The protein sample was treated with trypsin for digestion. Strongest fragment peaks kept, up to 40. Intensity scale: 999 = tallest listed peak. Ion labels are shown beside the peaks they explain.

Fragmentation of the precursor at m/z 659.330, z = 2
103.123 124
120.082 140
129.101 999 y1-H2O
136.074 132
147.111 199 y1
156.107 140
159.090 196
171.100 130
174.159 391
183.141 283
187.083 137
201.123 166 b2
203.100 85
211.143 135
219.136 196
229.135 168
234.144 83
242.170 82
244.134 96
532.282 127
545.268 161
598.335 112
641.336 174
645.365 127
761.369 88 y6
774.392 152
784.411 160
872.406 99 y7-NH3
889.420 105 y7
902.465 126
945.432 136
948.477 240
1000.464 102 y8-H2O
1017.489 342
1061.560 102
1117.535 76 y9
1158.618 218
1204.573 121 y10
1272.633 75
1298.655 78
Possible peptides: {"ISVEQDLEQEK": "90%"}
Modified residues: none
Molecular formula: C55H92N14O23
Calculated monoisotopic mass: 1316.6460 Da
Matched intensity: 29%
Bonds covered: 5 of 10
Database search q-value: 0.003